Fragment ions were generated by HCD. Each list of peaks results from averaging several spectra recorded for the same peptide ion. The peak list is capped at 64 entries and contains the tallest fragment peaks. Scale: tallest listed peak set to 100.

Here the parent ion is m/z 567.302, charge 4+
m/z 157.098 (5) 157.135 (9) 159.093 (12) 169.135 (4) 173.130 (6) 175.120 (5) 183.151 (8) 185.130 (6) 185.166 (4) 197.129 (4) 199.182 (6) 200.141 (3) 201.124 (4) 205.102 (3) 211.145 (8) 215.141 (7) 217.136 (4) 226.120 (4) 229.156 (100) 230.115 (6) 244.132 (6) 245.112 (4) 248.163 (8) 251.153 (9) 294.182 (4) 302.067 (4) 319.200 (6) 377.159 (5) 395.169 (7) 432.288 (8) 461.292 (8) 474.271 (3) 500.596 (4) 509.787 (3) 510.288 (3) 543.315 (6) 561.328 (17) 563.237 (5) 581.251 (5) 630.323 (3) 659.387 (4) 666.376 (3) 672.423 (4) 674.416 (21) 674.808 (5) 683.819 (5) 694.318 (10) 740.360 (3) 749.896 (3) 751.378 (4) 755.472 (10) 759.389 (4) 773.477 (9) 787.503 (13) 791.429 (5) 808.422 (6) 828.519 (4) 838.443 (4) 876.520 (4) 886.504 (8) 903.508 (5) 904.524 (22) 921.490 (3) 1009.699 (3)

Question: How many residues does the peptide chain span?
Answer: 19 residues in total.

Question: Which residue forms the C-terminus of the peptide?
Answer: It is lysine (K).

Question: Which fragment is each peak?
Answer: 248.163 y_2 | 319.200 y_3 | 432.288 y_4 | 561.328 y_5 | 674.416 y_6 | 787.503 y_7 | 395.169 b_3 | 581.251 b_4 | 683.819 b_11++ | 740.360 b_12++ | 543.315 y_5-H2O | 377.159 b_3-H2O | 563.237 b_4-H2O | 674.808 b_11-H2O++ | 230.115 a_2 | 159.093 W immonium

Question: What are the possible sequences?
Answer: EQHWPDKTGWTLLIELATK (0.99)